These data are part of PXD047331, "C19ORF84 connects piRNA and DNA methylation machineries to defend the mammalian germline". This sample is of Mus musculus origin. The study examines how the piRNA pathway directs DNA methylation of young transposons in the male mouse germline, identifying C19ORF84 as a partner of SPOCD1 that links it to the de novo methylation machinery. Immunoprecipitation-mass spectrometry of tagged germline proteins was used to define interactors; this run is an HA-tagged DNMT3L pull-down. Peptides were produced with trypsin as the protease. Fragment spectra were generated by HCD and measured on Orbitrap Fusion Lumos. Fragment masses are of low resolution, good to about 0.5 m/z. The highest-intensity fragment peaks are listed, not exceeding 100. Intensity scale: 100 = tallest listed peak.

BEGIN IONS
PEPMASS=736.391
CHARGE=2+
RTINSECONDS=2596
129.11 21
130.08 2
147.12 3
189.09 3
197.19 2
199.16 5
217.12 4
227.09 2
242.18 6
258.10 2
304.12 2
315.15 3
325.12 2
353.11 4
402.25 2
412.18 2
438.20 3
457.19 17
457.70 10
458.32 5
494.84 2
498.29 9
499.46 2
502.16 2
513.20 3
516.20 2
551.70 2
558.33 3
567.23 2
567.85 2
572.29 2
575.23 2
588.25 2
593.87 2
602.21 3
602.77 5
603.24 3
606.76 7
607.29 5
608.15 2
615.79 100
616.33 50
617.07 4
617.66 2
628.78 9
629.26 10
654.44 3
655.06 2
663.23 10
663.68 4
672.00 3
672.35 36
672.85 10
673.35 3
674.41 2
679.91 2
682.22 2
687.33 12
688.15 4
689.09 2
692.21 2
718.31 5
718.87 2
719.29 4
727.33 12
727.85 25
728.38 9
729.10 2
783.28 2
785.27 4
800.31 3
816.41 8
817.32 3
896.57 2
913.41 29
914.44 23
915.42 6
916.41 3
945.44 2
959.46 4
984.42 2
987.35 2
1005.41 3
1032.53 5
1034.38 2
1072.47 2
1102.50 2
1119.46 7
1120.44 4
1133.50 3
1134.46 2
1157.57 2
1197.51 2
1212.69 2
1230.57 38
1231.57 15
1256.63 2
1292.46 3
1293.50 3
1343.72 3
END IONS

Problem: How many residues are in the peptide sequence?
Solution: Number of residues: 13.

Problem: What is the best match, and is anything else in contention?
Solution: KLPTSEEERSPAK
Match confidence: 99%

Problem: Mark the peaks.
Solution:
y1-H2O	129.11
y1	147.12
b2	242.18
y3	315.15
y4	402.25
b8^2	457.70
y5	558.33
y11^2	615.79
b12^2 or y12-H2O^2	663.23
y12^2	672.35
y6	687.33
y6 13C	688.15
p-H2O^2	727.33
y7	816.41
y7 13C	817.32
b8	914.44
b8 13C	915.42
y8	945.44
y9	1032.53
y10	1133.50
y10 13C	1134.46
b10	1157.57
y11	1230.57
y11 13C	1231.57
y12	1343.72

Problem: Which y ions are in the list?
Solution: y1, y3, y4, y5, y6, y7, y8, y9, y10, y11 and y12.

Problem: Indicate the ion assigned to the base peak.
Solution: That's y11^2 at m/z 615.79, in other words the last 11 residues (PTSEEERSPAK), charge 2+.

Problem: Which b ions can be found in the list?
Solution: b2, b8 and b10.

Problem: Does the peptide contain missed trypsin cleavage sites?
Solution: 2 found, after K1 and R9.